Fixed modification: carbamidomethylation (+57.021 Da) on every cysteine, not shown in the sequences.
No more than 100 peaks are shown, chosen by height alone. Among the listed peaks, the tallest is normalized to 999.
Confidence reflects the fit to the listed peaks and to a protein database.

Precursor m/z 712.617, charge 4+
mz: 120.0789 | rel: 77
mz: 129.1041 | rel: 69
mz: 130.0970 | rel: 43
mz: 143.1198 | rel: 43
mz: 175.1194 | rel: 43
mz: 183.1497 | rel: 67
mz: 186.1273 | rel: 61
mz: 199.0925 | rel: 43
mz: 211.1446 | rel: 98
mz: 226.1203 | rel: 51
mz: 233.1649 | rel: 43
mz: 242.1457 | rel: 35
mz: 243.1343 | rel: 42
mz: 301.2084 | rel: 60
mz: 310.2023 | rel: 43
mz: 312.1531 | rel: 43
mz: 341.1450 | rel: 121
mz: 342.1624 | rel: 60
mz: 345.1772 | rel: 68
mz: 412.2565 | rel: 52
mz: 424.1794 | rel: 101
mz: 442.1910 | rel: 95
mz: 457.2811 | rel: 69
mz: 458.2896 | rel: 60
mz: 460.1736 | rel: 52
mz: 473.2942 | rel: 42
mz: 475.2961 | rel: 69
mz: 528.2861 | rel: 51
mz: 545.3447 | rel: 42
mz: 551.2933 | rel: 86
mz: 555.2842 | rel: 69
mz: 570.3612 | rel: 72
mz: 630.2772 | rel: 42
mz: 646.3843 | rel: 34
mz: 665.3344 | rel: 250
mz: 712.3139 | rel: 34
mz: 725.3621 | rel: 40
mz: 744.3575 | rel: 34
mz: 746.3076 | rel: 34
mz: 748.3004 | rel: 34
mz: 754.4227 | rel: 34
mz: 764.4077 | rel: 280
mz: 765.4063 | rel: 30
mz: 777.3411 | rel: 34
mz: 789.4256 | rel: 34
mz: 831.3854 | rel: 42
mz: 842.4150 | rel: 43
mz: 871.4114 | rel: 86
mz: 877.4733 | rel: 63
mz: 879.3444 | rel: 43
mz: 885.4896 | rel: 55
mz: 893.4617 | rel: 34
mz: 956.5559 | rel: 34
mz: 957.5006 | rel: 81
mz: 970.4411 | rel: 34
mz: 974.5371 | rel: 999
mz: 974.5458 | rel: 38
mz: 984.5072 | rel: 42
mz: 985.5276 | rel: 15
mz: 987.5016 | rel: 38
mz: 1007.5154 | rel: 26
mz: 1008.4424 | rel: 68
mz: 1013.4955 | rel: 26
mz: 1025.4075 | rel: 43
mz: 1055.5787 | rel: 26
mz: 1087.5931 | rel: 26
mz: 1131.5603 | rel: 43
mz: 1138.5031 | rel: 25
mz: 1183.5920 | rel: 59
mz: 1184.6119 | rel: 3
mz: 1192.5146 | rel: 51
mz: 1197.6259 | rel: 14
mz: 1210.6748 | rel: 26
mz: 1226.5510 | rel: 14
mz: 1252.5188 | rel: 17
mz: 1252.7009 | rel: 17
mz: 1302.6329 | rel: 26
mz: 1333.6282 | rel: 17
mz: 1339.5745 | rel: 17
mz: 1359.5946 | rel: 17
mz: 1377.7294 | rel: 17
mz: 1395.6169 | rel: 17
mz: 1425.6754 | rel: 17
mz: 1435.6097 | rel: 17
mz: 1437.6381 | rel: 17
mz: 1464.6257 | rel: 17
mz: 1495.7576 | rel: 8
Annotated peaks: y(1) 175.1194, y(5) 551.2933, y(6) 665.3344, y(7) 764.4077, y(8) 877.4733, y(9) 974.5458, b(4) 412.2565, b(8) 871.4114, b(9) 984.5072, b(10) 1131.5603, y(9)-17 957.5006, b(12)-17 1302.6329, a(2) 143.1198, PGA internal 226.1203, PGAD internal 341.1450, PGADT internal 442.1910, immonium F 120.0789, y(7) M+1 765.4063
Peptide call: GLLQSDQELFSTPGADTIPIVNSFAAR (probable, 90%)
PTMs: none
Formula: C126H199N33O42
Calculated mass: 2846.4450 Da
Matched intensity: 29%
Bonds covered: 10 of 26
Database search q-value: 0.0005
Precursor neutral mass: 2846.439 Da
Stretches of unproven order: G1-Q4, S5-E8, S11-I18, S23-A26

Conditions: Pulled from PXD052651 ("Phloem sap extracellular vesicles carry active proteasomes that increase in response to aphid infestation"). Derived from Cucumis melo var. momordica. Conditions of this sample: material: phloem sap extracellular vesicles. Enzymatic digestion was performed using trypsin. The instrument was TripleTOF 5600.